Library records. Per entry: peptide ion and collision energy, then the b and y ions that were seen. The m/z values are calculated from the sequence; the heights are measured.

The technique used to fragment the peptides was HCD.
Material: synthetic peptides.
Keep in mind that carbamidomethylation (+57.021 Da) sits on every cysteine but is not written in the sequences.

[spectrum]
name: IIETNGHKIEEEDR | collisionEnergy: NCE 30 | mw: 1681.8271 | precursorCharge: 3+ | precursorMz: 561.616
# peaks
175.119=1066 "y(1)"
227.175=1488 "b(2)"
290.146=898 "y(2)"
356.218=93 "b(3)"
419.188=285 "y(3)"
528.259=450 "y(8)^2+"
548.231=474 "y(4)"
556.770=484 "y(9)^2+"
613.792=685 "y(10)^2+"
664.315=2571 "y(11)^2+"
677.274=945 "y(5)"
728.837=10000 "y(12)^2+"
785.379=4211 "y(13)^2+"
790.358=1482 "y(6)"
918.453=853 "y(7)"
1055.512=103 "y(8)"
1112.533=127 "y(9)"
1226.576=91 "y(10)"

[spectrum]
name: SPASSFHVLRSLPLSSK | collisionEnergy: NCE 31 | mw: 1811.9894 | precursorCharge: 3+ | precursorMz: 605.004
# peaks
147.113=1960 "y(1)"
185.092=2849 "b(2)"
234.145=968 "y(2)"
256.129=1923 "b(3)"
321.177=635 "y(3)"
343.161=478 "b(4)"
531.314=1414 "y(5)"
550.345=289 "y(10)^2+"
585.307=300 "b(11)^2+"
618.875=939 "y(11)^2+"
641.849=295 "b(12)^2+"
692.409=840 "y(12)^2+"
731.430=221 "y(7)"
735.925=2651 "y(13)^2+"
746.917=379 "b(14)^2+"
779.441=7349 "y(14)^2+"
790.433=450 "b(15)^2+"
814.960=10000 "y(15)^2+"
863.486=751 "y(16)^2+"

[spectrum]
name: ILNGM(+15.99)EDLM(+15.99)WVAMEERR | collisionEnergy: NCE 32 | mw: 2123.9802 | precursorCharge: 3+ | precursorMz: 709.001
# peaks
175.119=4705 "y(1)"
227.175=5483 "b(2)"
331.220=1709 "y(2)"
341.218=607 "b(3)"
612.287=1870 "y(9)^2+"
668.829=5396 "y(10)^2+"
726.342=2791 "y(11)^2+"
790.863=4670 "y(12)^2+"
892.892=6250 "y(14)^2+"
949.913=10000 "y(15)^2+"
1006.455=3423 "y(16)^2+"

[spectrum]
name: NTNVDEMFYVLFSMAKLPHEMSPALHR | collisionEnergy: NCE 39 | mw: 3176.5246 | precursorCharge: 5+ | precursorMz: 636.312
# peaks
175.119=3779 "y(1)"
216.098=4302 "b(2)"
297.180=496 "y(5)^2+"
312.178=928 "y(2)"
330.141=953 "b(3)"
425.262=576 "y(3)"
429.209=1252 "b(4)"
496.299=614 "y(4)"
539.267=1348 "y(9)^2+"
539.950=842 "y(14)^3+"
544.236=586 "b(5)"
568.961=629 "y(15)^3+"
587.793=3774 "y(10)^2+"
593.352=3840 "y(5)"
617.983=658 "y(16)^3+"
644.335=1071 "y(11)^2+"
673.279=912 "b(6)"
680.384=3362 "y(6)"
708.382=1030 "y(12)^2+"
743.901=1833 "y(13)^2+"
804.319=629 "b(7)"
809.421=1211 "y(14)^2+"
811.424=3774 "y(7)"
852.937=2166 "y(15)^2+"
926.471=1952 "y(16)^2+"
940.467=3269 "y(8)"
983.013=1043 "y(17)^2+"
1077.526=730 "y(9)"
1174.579=10000 "y(10)"
1287.663=1377 "y(11)"